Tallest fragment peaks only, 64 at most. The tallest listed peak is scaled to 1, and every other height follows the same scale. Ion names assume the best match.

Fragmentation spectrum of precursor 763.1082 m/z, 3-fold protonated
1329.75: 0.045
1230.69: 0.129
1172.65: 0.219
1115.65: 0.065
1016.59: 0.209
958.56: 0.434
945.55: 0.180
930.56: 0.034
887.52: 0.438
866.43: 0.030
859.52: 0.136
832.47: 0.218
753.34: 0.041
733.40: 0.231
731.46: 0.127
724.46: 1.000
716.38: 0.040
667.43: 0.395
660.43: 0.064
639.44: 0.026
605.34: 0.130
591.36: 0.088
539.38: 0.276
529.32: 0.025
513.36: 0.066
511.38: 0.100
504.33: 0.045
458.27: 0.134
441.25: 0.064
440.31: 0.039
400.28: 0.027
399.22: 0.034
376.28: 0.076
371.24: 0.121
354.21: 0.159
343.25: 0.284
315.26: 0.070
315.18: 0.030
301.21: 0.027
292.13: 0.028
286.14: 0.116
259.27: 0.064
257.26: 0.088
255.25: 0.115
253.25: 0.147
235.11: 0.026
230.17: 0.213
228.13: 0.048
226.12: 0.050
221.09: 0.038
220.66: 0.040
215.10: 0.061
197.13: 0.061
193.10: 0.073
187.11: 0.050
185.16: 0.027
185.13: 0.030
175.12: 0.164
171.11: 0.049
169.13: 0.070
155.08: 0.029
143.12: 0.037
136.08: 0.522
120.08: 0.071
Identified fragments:
175.12 → y1 +R
371.24 → y3 +PV
458.27 → y4 +S
605.34 → y5 +F
733.40 → y6 +Q
832.47 → y7 +V
945.55 → y8 +L
1016.59 → y9 +A
1115.65 → y10 +V
1230.69 → y11 +D
1329.75 → y12 +V
343.25 → b1 +[TMT6plex]-L
440.31 → b2 +P
539.38 → b3 +V
667.43 → b4 +Q
724.46 → b5 +G
887.52 → b6 +Y
958.56 → b7 +A
1172.65 → b9 +VD
354.21 → y3-NH3
441.25 → y4-NH3
716.38 → y6-NH3
315.26 → a1
511.38 → a3
639.44 → a4
859.52 → a6
930.56 → a7
143.12 → internal AV-CO
169.13 → internal PV-CO
171.11 → internal AV
185.13 → internal AL
187.11 → internal VD-CO
193.10 → internal GY-CO
197.13 → internal PV
215.10 → internal VD
221.09 → internal GY
228.13 → internal VQ
235.11 → internal YA
286.14 → internal AVD
292.13 → internal GYA
399.22 → internal DVAL
120.08 → F immonium
136.08 → Y immonium
230.17 → whole tag
Peptide matches:
* [TMT6plex]-LPVQGYAVDVALVQFSPVR	secure, 99%
PTMs: a TMT 6/10/11-plex tag on the N-terminus
Chemical formula: C104[13C]4H172N25[15N]O28
Monoisotopic mass: 2286.2939 Da
Precursor mass error: +3.9 ppm
Intensity explained: 85%
Bond coverage: 17 of 18
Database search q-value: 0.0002
Protein's organism: Pisum sativum

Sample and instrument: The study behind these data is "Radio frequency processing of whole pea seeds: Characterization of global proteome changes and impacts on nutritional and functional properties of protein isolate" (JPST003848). The material is from Lathyrus oleraceus subsp. oleraceus. Sample conditions: material: seed protein isolate. The protein sample was treated with trypsin for digestion. The mass spectrometer was Q Exactive.